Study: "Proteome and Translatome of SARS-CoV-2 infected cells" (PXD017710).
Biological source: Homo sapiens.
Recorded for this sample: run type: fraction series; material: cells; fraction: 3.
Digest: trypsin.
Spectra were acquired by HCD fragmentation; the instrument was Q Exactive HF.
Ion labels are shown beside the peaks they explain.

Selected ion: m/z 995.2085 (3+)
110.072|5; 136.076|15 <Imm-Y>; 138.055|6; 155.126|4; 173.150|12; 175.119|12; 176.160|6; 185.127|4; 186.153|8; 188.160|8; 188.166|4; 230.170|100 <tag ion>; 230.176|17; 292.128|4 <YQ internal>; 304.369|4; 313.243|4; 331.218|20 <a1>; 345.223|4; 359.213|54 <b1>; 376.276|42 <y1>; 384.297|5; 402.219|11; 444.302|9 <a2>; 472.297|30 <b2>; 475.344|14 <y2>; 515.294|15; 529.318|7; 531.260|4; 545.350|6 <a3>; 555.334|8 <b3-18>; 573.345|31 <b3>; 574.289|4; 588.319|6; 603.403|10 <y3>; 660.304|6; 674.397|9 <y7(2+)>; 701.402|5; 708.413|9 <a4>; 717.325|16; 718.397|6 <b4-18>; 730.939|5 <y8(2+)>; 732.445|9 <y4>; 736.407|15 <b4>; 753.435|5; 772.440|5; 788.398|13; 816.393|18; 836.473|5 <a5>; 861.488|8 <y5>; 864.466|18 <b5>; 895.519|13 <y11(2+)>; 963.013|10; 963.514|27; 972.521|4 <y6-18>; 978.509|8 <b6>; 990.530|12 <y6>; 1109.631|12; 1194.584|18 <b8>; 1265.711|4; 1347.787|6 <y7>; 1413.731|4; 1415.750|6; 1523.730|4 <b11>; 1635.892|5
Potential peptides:
1) [+229.1629]-ELTYQNTDLSEIK[+229.1629]EEEQVK[+229.1629]: very high
PTMs: a TMT 6/10/11-plex tag on the N-terminus, a TMT 6/10/11-plex tag on K13 and a TMT 6/10/11-plex tag on K19
Calculated mass: 2982.6006 Da
Explained intensity: 63%
Protein match: Leucine-rich repeat flightless-interacting protein 1 (LRRFIP1, Q32MZ4)
Location: 594-612
Precursor neutral mass: 2982.604 Da
Residues whose order the peaks leave open: T7-D8, L9-E11